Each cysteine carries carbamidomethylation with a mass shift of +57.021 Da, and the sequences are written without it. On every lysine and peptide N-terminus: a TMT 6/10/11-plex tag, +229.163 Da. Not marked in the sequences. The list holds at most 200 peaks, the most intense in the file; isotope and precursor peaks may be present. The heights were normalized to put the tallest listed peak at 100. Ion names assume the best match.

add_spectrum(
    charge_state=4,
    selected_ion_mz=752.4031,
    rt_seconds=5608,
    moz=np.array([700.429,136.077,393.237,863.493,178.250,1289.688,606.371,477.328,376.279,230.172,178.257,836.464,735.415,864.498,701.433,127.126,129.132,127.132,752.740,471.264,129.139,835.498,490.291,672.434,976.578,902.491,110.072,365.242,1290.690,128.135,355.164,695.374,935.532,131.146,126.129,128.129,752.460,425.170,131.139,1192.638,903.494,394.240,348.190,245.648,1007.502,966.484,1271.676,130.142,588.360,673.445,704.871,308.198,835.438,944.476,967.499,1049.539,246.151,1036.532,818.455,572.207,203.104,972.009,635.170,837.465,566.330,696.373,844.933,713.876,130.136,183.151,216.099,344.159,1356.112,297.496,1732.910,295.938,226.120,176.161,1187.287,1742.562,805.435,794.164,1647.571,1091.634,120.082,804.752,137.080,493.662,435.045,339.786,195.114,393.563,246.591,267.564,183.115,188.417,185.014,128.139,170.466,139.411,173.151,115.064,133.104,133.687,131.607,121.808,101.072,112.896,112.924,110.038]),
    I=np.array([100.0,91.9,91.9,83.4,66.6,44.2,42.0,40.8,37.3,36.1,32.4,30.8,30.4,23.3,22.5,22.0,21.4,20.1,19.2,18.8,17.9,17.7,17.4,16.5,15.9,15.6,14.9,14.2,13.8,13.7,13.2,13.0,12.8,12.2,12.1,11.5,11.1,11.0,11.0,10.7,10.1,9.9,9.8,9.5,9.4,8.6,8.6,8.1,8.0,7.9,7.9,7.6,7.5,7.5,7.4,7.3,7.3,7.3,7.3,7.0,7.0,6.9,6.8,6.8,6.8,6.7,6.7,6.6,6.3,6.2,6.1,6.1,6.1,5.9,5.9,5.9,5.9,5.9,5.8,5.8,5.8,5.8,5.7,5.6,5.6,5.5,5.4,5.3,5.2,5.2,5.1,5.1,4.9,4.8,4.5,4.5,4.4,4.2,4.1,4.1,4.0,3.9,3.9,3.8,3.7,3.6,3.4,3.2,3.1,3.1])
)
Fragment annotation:
| m/z | ion |
|---|---|
| 376.279 | y1+ |
| 477.328 | y2+ |
| 606.371 | y3+ |
| 735.415 | y4+ |
| 836.464 | y5+ |
| 935.532 | y6+ |
| 1192.638 | y8+ |
| 1289.688 | y9+ |
| 713.876 | y10++ |
| 393.237 | b1+ |
| 490.291 | b2+ |
| 700.429 | b4+ |
| 863.493 | b5+ |
| 976.578 | b6+ |
| 972.009 | b14++ |
| 1036.532 | b15++ |
| 588.360 | y3-H2O+ |
| 818.455 | y5-H2O+ |
| 1271.676 | y9-H2O+ |
| 704.871 | y10-H2O++ |
| 835.438 | y12-H2O++ |
| 1007.502 | y15-NH3++ |
| 365.242 | a1+ |
| 672.434 | a4+ |
| 835.498 | a5+ |
| 195.114 | internal PP |
| 216.099 | internal NT |
| 226.120 | internal PQ |
| 308.198 | internal PPL |
| 344.159 | internal NTQ |
| 355.164 | internal PQE |
| 471.264 | internal PPLY |
| 101.072 | immonium Q |
| 110.072 | immonium H |
| 120.082 | immonium F |
| 136.077 | immonium Y |
| 230.172 | whole tag |
| 126.129 | tag reporter |
| 127.126 | tag reporter |
| 127.132 | tag reporter |
| 128.129 | tag reporter |
| 128.135 | tag reporter |
| 128.139 | tag reporter |
| 129.132 | tag reporter |
| 129.139 | tag reporter |
| 130.136 | tag reporter |
| 130.142 | tag reporter |
| 131.139 | tag reporter |
| 131.146 | tag reporter |
| 137.080 | immonium Y isotope |
| 394.240 | b1+ isotope |
| 701.433 | b4+ isotope |
| 837.465 | y5+ isotope |
| 864.498 | b5+ isotope |
| 1290.690 | y9+ isotope |
Call: YPPLYINTQFNHPQEVTEETK
Chance of being right: 99%
Runners-up: none
Formula: C132[13C]8H210N30[15N]2O41 | Calculated monoisotopic mass: 3005.5540 Da | Intensity explained: 72% | Protein match: Lysine 2,3-aminomutase YodO family protein (Dhaf_1337, B8G275) | Residues the ladder does not order: P3-L4, N7-N11

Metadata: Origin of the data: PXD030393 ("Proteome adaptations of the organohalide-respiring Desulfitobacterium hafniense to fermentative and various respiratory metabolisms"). Source organism: Desulfitobacterium hafniense DCB-2. Recorded for this sample: strain: DCB-2; material: cells; extract: OFF-Gel peptide fraction; fraction: 03. Digest: trypsin. Run on Orbitrap Fusion Lumos, fragmented with HCD.